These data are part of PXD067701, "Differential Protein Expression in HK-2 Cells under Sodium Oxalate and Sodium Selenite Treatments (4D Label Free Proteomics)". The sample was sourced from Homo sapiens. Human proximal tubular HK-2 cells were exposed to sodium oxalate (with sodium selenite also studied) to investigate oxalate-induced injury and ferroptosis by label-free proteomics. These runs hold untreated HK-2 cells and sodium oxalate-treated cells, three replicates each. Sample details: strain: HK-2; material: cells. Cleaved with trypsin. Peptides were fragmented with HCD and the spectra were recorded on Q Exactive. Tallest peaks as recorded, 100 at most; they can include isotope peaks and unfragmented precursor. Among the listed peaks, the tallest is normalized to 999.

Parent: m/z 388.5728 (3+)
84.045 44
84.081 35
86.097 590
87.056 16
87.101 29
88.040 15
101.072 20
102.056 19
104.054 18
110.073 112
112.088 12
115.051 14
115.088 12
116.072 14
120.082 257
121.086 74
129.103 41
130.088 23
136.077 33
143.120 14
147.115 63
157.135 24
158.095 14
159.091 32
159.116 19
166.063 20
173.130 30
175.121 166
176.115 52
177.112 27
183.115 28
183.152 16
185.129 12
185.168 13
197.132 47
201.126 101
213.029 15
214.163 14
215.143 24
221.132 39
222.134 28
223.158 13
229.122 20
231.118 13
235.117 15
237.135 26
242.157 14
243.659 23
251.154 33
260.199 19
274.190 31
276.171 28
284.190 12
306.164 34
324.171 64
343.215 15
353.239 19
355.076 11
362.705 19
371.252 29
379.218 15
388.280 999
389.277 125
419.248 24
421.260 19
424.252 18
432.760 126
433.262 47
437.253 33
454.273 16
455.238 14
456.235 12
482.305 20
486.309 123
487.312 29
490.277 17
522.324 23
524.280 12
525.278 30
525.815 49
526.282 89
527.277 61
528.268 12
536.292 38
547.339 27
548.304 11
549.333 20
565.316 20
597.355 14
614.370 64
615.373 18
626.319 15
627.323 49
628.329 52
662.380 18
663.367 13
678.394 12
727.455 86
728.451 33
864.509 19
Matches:
- LSVHLQPITR	high
Modified residues: none; Elemental formula: C52H90N16O14; Theoretical neutral mass: 1162.6822 Da; Error: +12.3 ppm; Share of listed intensity explained: 41%; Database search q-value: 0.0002; Protein match: U5 small nuclear ribonucleoprotein 200 kDa helicase (SNRNP200, O75643); Neutral mass: 1162.697 Da
Labelled peaks: imm(Q-NH3) 84.045 | imm(L/I) 86.097 | imm(L/I) iso1 87.101 | imm(Q) 101.072 | imm(H) 110.073 | imm(R-NH3) 112.088 | y1-NH3 158.095 | a2 173.130 | y1 175.121 | b2-H2O 183.115 | IT-H2O internal 197.132 | b2 201.126 | IT internal 215.143 | HL-CO internal 223.158 | VH internal 237.135 | y4++ 243.659 | HL internal 251.154 | y2 276.171 | SVH internal 324.171 | b4-H2O 419.248 | y7-NH3++ 424.252 | y7++ 432.760 | y7++ iso1 433.262 | b4 437.253 | y8++ 482.305 | y4 486.309 | y4 iso1 487.312 | y9++ 525.815 | y5 614.370 | y5 iso1 615.373 | b6 678.394 | y6 727.455 | y7 864.509